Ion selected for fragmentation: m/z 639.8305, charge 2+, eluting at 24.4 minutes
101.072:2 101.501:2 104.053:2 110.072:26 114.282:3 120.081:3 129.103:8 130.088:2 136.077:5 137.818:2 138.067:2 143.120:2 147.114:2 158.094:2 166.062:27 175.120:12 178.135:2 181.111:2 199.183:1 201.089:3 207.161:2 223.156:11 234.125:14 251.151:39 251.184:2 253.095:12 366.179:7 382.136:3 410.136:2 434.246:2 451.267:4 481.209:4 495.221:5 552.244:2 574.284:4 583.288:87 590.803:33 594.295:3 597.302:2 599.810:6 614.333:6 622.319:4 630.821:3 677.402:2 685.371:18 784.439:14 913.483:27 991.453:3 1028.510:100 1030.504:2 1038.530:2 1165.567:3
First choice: IHDEVAYYIR
Probability correct: 0.80
Could also be: LHDEVAYYIR [0.20]
The I/L forms fit the peaks equally well.
Observed mass: 1277.646 Da
Peak annotations (top candidate): 1028.510 [y8], 583.288 [y9++], 251.151 [b2], 913.483 [y7], 110.072 [immonium H], 685.371 [y5], 784.439 [y6], 175.120 [y1], 253.095 [internal HD], 223.156 [a2], 366.179 [b3], 614.333 [y4], 495.221 [b4], 136.077 [immonium Y], 574.284 [y9-H2O++], 481.209 [internal HDEV], 451.267 [y3], 1165.567 [y9], 594.295 [b5], 630.821 [parent-H2O++], 382.136 [internal HDE], 991.453 [b8], 434.246 [y3-NH3], 158.094 [y1-NH3], 597.302 [y4-NH3]

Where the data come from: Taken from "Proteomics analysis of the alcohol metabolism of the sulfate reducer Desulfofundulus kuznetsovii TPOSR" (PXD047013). This one is from Desulfofundulus sp. TPOSR. The sample: strain: TPOSR (DSM 110707); genome: GCF_011393055.1; material: cells; treatment: lactate (20 mM) as electron donor; time: mid-exponential phase. Protease used: trypsin. Acquisition: HCD on Orbitrap Exploris 480.